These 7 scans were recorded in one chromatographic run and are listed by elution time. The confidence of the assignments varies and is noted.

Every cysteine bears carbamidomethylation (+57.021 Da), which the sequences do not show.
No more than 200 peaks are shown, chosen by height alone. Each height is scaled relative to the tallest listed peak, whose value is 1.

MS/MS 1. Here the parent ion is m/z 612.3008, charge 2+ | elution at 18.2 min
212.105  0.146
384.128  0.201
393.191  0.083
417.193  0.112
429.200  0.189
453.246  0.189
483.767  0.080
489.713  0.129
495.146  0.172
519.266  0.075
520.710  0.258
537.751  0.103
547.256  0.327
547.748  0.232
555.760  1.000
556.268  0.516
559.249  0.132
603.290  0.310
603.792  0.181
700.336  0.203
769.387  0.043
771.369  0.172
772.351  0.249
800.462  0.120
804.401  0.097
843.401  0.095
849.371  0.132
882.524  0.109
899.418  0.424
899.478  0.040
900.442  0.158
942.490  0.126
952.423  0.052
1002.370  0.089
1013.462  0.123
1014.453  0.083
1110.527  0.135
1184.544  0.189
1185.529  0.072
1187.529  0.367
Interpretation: LPNGAASTYSSR
Assignment confidence: 0.80
Peaks accounted for:
- 453.246: b5
- 547.256: y11-NH3²⁺
- 555.760: y11²⁺
- 603.290: p-H2O²⁺
- 603.792: p-H2O²⁺ iso1
- 700.336: y6
- 771.369: y7
- 899.418: y9
- 1013.462: y10
- 1110.527: y11

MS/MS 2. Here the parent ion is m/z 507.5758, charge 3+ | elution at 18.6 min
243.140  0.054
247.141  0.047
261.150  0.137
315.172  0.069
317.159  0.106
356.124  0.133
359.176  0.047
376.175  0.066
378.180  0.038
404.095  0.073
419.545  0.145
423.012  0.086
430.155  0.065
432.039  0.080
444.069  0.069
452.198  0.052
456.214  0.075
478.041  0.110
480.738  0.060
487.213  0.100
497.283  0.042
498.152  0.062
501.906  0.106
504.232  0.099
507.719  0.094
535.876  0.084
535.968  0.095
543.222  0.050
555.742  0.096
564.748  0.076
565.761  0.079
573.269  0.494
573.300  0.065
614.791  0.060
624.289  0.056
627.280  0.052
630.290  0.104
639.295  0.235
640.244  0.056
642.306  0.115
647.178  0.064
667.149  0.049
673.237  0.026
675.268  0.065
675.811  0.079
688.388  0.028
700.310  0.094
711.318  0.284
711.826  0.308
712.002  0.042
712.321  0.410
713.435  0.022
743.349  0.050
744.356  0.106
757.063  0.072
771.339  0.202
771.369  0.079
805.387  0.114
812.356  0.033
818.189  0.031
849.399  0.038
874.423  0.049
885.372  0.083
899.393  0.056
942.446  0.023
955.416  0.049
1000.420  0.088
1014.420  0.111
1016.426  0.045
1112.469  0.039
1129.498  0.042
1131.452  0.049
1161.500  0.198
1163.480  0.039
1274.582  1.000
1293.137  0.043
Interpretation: VFQ[Deamidated]GERPMAQDNK
Assignment confidence: 0.50
Peaks accounted for:
- 243.140: y2-H2O
- 247.141: b2
- 261.150: y2
- 376.175: y3
- 487.213: y4-NH3
- 501.906: p-NH3³⁺
- 504.232: y4
- 564.748: y10-NH3²⁺
- 573.269: b10²⁺
- 711.318: y12²⁺
- 711.826: y12²⁺ iso1
- 712.321: y12²⁺ iso2
- 942.446: y8-NH3
- 1274.582: y11

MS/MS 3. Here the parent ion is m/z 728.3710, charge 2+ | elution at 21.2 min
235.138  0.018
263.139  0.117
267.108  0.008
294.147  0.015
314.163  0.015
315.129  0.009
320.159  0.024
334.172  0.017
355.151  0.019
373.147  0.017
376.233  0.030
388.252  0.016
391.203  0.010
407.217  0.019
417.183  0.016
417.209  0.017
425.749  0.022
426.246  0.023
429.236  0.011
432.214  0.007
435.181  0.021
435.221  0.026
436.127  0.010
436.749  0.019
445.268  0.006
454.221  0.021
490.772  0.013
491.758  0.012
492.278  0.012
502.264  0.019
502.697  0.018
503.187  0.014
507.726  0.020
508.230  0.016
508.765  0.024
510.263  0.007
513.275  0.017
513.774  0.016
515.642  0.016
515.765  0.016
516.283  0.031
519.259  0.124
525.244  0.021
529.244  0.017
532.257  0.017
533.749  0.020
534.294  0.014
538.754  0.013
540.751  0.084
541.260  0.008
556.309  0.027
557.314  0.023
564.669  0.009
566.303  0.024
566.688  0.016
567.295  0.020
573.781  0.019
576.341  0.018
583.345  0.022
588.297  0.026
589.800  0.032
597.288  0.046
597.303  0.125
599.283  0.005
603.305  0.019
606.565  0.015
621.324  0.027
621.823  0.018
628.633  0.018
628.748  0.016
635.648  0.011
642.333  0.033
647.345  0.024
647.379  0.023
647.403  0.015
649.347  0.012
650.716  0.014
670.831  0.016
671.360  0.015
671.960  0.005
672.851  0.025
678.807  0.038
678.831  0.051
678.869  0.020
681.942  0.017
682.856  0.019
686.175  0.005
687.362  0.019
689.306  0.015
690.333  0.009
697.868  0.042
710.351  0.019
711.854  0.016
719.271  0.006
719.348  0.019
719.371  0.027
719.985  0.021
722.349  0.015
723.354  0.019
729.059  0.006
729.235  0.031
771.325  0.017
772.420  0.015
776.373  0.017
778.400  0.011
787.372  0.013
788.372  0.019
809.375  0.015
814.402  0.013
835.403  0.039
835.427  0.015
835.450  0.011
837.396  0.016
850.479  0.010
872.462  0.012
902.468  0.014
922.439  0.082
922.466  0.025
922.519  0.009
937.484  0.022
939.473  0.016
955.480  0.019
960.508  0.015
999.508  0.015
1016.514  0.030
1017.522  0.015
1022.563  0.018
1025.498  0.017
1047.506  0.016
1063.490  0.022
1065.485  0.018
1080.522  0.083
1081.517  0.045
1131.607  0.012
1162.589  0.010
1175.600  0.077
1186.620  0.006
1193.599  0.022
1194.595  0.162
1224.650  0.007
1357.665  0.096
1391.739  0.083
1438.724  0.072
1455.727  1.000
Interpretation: VYLGTSGMKPQM[Oxidation]K
Assignment confidence: 0.99
Modifications: oxidation on M12
Intensity explained: 49%
Cleavages seen: 9 of 12
From protein: Histidine--tRNA ligase (hisS, Q9A2P3)
Position in protein: 414-426
Order not fixed by the main ion series: G4-T5, P10-Q11, M12-K13
Peaks accounted for:
- 263.139: b2
- 294.147: y2
- 435.221: internal YLGT
- 508.765: b10-H2O²⁺
- 516.283: b5-H2O
- 519.259: y4
- 532.257: y10-NH3²⁺
- 534.294: b5
- 540.751: y10²⁺
- 588.297: y11-H2O²⁺
- 597.303: y11²⁺
- 603.305: b6-H2O
- 621.324: b6
- 647.345: y5
- 678.831: y12²⁺
- 719.371: p-H2O²⁺
- 778.400: y6
- 809.375: b8
- 835.427: y7
- 922.439: y8
- 937.484: b9
- 1016.514: b10-H2O
- 1017.522: b10-H2O iso1
- 1063.490: y10-NH3
- 1080.522: y10
- 1081.517: y10 iso1
- 1162.589: b11
- 1175.600: y11-H2O
- 1193.599: y11
- 1455.727: p

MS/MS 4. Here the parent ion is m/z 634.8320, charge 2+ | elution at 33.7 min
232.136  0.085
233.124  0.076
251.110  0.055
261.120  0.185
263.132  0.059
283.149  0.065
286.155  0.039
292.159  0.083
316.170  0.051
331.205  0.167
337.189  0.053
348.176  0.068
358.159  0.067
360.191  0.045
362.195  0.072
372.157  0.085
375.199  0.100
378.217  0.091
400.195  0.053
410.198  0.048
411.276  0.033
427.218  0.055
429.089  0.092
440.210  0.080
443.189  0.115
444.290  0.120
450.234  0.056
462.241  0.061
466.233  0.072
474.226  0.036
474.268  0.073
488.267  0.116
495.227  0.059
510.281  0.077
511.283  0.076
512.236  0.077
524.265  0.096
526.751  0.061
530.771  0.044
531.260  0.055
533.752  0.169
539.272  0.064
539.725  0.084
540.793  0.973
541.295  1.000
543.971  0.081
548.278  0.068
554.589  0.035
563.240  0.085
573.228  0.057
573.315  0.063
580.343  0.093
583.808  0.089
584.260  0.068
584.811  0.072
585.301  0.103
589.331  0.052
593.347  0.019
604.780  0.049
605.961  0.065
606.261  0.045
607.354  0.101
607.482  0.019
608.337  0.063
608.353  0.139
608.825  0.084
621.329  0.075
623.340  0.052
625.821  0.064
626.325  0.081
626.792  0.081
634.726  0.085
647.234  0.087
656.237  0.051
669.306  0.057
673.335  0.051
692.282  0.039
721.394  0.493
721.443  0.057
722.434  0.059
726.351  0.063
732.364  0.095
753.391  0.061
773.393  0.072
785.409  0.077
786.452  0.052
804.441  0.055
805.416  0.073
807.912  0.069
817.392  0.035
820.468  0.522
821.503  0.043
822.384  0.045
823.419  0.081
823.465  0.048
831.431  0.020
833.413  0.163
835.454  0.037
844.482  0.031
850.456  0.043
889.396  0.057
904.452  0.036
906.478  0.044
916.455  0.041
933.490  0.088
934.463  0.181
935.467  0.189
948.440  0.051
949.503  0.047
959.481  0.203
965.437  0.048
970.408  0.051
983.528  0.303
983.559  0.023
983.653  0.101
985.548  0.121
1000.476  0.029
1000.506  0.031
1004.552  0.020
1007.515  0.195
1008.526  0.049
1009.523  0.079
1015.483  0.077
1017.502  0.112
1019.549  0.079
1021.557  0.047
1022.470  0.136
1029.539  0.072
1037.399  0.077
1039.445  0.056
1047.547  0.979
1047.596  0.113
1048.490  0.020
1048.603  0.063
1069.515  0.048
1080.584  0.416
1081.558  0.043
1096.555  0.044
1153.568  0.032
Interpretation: TSPYVNYLVGR
Assignment confidence: 0.99
Modifications: none
Intensity explained: 31%
Cleavages seen: 8 of 10
From protein: Lipoprotein (CCNA_02747, A0A0H3CD03)
Position in protein: 223-233
Order not fixed by the main ion series: T1-S2, G10-R11
Peaks accounted for:
- 232.136: y2
- 331.205: y3
- 360.191: internal PYV
- 444.290: y4
- 540.793: y9²⁺
- 541.295: y9²⁺ iso1
- 548.278: b5
- 607.354: y5
- 625.821: p-H2O²⁺
- 626.325: p-NH3²⁺
- 721.394: y6
- 820.468: y7
- 983.528: y8
- 1080.584: y9

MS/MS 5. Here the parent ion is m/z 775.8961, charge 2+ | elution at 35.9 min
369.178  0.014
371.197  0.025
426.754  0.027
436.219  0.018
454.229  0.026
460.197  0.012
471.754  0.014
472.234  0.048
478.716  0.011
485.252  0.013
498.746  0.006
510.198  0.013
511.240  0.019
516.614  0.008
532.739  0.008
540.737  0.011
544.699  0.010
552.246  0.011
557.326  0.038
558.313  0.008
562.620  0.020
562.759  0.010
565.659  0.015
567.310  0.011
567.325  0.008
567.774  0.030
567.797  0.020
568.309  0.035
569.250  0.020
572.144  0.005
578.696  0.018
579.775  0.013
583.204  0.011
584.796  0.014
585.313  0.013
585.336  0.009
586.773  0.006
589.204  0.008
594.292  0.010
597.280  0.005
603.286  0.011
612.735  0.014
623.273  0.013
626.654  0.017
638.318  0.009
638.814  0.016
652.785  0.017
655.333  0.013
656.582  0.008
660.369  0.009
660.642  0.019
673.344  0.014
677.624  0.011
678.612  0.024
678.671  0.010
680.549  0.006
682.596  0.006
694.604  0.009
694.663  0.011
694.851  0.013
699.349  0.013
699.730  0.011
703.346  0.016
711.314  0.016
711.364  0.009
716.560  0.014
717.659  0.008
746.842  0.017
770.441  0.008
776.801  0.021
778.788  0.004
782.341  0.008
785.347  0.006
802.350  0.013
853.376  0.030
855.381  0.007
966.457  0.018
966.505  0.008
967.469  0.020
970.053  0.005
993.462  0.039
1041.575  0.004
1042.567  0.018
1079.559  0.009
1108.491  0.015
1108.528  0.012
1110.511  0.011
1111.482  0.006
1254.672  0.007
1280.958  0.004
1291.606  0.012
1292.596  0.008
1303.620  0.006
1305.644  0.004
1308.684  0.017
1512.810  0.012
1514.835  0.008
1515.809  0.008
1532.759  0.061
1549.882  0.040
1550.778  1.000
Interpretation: EIQTILAADNPVTK and a potassium ion in place of a proton (+37.956 Da), position not fixed by the fragments
Assignment confidence: 0.40
Peaks accounted for:
- 371.197: b3
- 454.229: b4-H2O
- 472.234: b4
- 557.326: a5
- 558.313: y5
- 567.310: b5-H2O
- 568.309: b5-NH3
- 585.313: b5
- 711.314: y6
- 711.364: y13²⁺
- 782.341: y7
- 853.376: y8
- 966.457: y9
- 967.469: y9 iso1
- 993.462: b9
- 1079.559: y10
- 1291.606: y12-NH3
- 1303.620: b12
- 1550.778: p

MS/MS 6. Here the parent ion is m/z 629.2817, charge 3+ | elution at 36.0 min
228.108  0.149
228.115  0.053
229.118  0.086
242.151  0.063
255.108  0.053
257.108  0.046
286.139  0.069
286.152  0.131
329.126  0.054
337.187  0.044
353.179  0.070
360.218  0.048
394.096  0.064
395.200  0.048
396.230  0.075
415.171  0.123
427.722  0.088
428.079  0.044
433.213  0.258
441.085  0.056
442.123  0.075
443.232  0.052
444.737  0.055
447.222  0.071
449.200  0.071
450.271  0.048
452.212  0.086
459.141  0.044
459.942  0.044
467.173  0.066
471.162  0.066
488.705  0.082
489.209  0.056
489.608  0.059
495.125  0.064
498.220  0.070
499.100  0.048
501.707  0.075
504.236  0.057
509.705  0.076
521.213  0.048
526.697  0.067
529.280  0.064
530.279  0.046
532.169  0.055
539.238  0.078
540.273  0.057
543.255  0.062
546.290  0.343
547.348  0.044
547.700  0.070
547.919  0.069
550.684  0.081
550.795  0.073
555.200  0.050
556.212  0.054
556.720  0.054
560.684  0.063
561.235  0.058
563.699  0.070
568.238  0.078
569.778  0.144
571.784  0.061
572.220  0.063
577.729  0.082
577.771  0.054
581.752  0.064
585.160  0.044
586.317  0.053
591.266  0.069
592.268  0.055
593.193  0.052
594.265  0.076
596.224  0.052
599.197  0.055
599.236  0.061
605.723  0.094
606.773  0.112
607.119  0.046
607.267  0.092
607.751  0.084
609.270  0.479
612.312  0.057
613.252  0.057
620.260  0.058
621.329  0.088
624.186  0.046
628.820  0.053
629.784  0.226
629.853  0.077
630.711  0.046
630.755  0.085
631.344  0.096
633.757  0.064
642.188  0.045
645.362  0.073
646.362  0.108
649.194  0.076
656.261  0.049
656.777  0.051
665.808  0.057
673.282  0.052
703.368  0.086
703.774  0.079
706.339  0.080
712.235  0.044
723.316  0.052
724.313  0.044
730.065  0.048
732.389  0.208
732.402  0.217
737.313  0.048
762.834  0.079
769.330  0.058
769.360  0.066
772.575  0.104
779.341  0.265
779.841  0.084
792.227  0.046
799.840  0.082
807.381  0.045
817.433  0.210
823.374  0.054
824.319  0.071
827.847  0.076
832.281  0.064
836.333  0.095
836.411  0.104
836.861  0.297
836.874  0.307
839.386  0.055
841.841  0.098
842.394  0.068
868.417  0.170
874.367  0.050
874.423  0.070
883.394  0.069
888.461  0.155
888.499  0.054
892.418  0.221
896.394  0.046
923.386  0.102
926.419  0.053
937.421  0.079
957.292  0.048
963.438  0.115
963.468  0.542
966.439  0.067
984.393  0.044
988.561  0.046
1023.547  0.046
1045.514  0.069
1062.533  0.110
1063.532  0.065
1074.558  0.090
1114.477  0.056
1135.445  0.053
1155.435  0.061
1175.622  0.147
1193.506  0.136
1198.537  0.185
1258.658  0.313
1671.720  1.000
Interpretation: TINDNDLVACSVLSGNR + a calcium ion in place of two protons (+37.947 Da) (site open)
Assignment confidence: 0.90
From protein: Aconitate hydratase (acnA, A0A0H3CE29)
Position in protein: 519-535
Peaks accounted for:
- 433.213: y4
- 529.280: y5-NH3
- 530.279: y5-NH3 iso1
- 546.290: y5
- 645.362: y6
- 732.402: y7
- 779.341: y14²⁺
- 779.841: y14²⁺ iso1
- 824.319: b7
- 827.847: y15-NH3²⁺
- 874.423: y8-H2O
- 892.418: y8
- 923.386: b8
- 963.468: y9
- 1045.514: y10-NH3
- 1062.533: y10
- 1063.532: y10 iso1
- 1175.622: y11
- 1671.720: y15

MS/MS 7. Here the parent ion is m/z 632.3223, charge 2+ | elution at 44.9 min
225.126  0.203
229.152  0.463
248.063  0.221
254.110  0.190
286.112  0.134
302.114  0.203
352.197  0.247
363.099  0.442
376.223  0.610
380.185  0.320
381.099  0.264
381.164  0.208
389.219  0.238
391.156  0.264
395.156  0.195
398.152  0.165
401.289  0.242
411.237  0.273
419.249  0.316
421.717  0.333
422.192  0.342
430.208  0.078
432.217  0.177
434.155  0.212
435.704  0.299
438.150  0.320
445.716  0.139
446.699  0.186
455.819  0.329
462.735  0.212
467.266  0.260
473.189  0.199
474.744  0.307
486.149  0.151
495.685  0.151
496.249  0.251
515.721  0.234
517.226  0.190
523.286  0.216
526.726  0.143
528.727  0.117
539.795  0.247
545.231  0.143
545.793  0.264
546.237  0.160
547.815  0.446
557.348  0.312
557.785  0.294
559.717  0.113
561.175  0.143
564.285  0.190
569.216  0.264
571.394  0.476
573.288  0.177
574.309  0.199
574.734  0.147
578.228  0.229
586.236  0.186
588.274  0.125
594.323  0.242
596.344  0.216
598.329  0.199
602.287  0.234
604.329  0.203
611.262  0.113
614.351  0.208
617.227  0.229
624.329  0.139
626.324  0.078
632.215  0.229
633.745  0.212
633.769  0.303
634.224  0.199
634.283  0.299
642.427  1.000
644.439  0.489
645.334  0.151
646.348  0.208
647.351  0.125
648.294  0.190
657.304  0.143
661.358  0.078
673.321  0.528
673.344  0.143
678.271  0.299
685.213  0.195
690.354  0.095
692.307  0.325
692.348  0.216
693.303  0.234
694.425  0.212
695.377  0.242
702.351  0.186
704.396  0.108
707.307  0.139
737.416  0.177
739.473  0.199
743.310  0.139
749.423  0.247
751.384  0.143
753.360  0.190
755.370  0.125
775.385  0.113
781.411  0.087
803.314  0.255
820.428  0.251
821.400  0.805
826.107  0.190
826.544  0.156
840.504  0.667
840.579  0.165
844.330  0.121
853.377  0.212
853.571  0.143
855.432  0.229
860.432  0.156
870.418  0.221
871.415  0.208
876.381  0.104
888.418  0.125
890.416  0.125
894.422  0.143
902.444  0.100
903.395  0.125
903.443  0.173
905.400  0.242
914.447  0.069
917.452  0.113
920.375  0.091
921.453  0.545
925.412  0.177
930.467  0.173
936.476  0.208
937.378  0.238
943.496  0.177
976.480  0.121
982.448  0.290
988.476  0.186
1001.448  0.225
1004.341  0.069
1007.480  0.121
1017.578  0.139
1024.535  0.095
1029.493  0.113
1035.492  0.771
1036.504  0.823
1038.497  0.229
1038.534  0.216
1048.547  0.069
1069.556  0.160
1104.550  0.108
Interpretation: no peptide assigned

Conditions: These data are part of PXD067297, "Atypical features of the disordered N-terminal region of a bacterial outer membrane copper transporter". The specimen is from Caulobacter vibrioides NA1000. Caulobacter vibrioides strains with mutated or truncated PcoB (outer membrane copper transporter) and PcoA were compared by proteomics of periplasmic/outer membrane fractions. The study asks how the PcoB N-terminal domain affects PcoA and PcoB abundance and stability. Sample details: strain: NA1000; medium: PYE. Digestion: trypsin. The data come from timsTOF Pro.